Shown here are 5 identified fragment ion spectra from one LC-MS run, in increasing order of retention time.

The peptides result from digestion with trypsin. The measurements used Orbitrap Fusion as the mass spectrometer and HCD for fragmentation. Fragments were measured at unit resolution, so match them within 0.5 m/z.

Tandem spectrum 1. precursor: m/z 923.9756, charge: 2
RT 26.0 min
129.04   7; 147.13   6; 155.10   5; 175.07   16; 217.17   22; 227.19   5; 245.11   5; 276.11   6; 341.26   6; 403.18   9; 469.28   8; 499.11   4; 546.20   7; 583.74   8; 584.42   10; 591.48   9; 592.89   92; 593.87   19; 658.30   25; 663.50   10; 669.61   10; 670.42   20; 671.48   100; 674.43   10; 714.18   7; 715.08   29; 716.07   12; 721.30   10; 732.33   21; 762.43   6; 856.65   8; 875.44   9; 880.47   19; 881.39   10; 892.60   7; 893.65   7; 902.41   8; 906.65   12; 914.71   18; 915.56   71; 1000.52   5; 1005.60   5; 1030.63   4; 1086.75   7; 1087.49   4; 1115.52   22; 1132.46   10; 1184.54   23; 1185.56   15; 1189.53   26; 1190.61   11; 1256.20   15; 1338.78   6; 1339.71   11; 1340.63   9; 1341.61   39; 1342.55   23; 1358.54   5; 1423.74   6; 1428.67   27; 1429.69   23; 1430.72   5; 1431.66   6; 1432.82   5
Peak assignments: {"y1 +R": 175.07, "y6": 732.33, "y10": 1189.53, "b6": 658.30, "b9 +LTK": 1000.52, "b10 +D": 1115.52, "b13 +NMA": 1431.66, "y4-H2O": 469.28, "a1": 129.04, "a10": 1087.49, "y10 13C": 1190.61, "b13 13C": 1432.82}
Assignment: RETGVDLTKDNMALQR
Estimated probability: 0.90
Lower-ranked matches: none in contention
Bond coverage: 5 of 15

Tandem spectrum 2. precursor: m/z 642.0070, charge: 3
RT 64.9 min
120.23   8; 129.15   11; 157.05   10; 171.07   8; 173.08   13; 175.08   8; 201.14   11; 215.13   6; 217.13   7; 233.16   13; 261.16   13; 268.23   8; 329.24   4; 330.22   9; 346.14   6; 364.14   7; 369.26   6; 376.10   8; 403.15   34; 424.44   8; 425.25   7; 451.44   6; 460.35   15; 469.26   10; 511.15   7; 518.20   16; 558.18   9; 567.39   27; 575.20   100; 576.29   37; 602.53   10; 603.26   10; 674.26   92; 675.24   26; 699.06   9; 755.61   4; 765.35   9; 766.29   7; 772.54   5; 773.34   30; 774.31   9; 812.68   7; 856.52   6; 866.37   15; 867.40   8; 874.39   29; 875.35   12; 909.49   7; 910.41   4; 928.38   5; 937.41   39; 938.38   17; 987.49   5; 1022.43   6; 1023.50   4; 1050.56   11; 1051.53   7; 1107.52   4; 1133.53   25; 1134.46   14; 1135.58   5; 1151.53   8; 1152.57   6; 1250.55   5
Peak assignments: {"y1 +R": 175.08, "y3 +NG": 346.14, "y4 +G": 403.15, "y5 +D": 518.20, "y6 +G": 575.20, "y7 +V": 674.26, "y8 +V": 773.34, "y9 +T": 874.39, "y10 +L": 987.49, "b7": 765.35, "b8 +T": 866.37, "b9 +A": 937.41, "b9^2": 469.26, "b10 +L": 1050.56, "b11 +T": 1151.53, "b12 +V": 1250.55, "y1-H2O": 157.05, "y2-NH3": 215.13, "y6-NH3": 558.18, "b9-H2O^2": 460.35, "b11-H2O": 1133.53, "b11-H2O^2": 567.39, "y8 13C": 774.31, "b8 13C": 867.40, "b9 13C": 938.38, "b10 13C": 1051.53, "b11-H2O 13C": 1134.46, "b11 13C": 1152.57}
Assignment: GGRIFSFTALTVVGDGNGR
Estimated probability: 0.99
Lower-ranked matches: none in contention
Bond coverage: 11 of 18

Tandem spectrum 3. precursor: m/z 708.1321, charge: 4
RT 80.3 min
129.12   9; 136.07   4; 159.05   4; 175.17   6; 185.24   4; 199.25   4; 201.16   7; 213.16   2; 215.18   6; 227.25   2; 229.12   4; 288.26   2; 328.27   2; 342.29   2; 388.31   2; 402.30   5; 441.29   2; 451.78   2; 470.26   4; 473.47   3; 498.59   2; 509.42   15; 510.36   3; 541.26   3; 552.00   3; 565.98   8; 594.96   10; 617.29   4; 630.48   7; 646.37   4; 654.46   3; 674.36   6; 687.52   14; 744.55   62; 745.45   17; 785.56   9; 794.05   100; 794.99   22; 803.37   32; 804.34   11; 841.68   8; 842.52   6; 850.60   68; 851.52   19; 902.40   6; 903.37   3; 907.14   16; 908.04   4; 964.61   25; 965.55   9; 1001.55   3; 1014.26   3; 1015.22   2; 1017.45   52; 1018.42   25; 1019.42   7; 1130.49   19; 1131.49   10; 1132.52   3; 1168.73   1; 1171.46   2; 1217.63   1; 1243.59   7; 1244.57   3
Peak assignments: {"y1 +R": 175.17, "y5": 646.37, "y8 +TRD": 1018.42, "y10^2 +GI": 594.96, "y12^2 +NA": 687.52, "y13^2 +N": 744.55, "y14^2 +V": 794.05, "y15^2 +L": 850.60, "y16^2 +I": 907.14, "y17^2 +D": 964.61, "y18^2 +V": 1014.26, "b4": 470.26, "b5 +F": 617.29, "b6 +G": 674.36, "b7 +E": 803.37, "b8 +V": 902.40, "b8^2": 451.78, "b9 +D": 1017.45, "b9^2": 509.42, "b10 +I": 1130.49, "b11 +L": 1243.59, "b7 13C": 804.34, "b8 13C": 903.37, "y8 13C": 1019.42, "b11 13C": 1244.57}
Assignment: IRAEFGEVDILVNNAGITRDNLLMR
Estimated probability: 0.99
Lower-ranked matches: none in contention
Bond coverage: 14 of 24

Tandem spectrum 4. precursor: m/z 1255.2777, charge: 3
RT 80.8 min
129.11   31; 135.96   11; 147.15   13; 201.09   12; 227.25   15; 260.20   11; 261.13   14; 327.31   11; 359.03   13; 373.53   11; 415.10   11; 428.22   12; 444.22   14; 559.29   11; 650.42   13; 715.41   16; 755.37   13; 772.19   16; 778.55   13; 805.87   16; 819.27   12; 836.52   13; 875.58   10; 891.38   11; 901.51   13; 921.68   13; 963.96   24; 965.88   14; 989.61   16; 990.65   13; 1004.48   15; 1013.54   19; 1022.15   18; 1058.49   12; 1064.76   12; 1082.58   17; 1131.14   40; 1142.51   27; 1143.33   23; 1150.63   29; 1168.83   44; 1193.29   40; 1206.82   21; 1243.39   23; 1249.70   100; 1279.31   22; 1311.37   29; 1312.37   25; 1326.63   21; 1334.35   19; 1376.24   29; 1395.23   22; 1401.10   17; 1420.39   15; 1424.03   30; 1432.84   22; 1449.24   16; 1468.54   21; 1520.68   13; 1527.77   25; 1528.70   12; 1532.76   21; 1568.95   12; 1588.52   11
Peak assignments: {"y1 +K": 147.15, "y2 +L": 260.20, "y12^2": 715.41, "y18^2": 1064.76, "y21^2 +IDE": 1243.39, "y23^2 +EH": 1376.24, "y24^2 +I": 1432.84, "y25^2 +A": 1468.54, "y26^2 +E": 1532.76, "y30^3": 1193.29, "b4": 444.22, "b7^2 +QQE": 415.10, "b9 +AI": 1013.54, "b10 +E": 1142.51, "b17^2": 989.61, "b29^3": 1131.14, "b30^3 +I": 1168.83, "b31^3 +L": 1206.82, "y1-H2O": 129.11, "y13-NH3": 1527.77, "p-H2O^3": 1249.70, "b10 13C": 1143.33, "y13-NH3 13C": 1528.70}
Assignment: GEKEQQEAIEHIDEVQNEIDRLNEQASEEILK
Estimated probability: 0.90
Lower-ranked matches: none in contention
Bond coverage: 14 of 31

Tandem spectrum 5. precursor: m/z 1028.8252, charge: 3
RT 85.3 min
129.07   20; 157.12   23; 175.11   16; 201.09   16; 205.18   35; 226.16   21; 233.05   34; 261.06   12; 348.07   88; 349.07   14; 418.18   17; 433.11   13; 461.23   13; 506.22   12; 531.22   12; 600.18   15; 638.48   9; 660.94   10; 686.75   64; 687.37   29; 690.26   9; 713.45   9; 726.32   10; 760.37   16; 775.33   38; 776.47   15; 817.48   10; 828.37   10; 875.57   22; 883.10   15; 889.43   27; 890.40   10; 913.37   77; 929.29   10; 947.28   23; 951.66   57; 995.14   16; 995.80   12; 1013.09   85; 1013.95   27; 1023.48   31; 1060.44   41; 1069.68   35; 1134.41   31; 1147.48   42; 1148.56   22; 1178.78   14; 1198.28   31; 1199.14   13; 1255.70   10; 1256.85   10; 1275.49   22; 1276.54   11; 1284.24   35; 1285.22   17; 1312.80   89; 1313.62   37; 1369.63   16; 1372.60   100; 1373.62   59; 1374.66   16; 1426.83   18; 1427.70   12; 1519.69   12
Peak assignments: {"y1 +R": 175.11, "y3 +GW": 418.18, "y4 +L": 531.22, "y6 +PF": 775.33, "y7 +N": 889.43, "y9 +EE": 1147.48, "y10 +K": 1275.49, "y10^2": 638.48, "y11 +P": 1372.60, "y11^2": 686.75, "y12 +F": 1519.69, "y12^2": 760.37, "y13^2 +N": 817.48, "y14^2 +M": 883.10, "y16^2 +PY": 1013.09, "y17^2 +L": 1069.68, "y17^3": 713.45, "y18^2 +E": 1134.41, "y19^2 +K": 1198.28, "y20^2 +D": 1255.70, "y21^2 +G": 1284.24, "y22^2 +G": 1312.80, "y22^3": 875.57, "y23^2 +I": 1369.63, "y23^3": 913.37, "y24^2 +D": 1426.83, "y24^3": 951.66, "y25^3 +M": 995.14, "b2 +TM": 233.05, "b3 +D": 348.07, "b4 +I": 461.23, "b7 +GGD": 690.26, "b9 +KE": 947.28, "b10 +L": 1060.44, "b12^2 +PY": 660.94, "b13^2 +M": 726.32, "y1-H2O": 157.12, "b9-H2O": 929.29, "a2": 205.18, "a4": 433.11, "y6 13C": 776.47, "y7 13C": 890.40, "y9 13C": 1148.56, "y10 13C": 1276.54, "y11 13C": 1373.62}
Assignment: TMDIGGDKELPYMNFPKEENPFLGWR
Estimated probability: 0.99
Lower-ranked matches: none in contention
Bond coverage: 21 of 25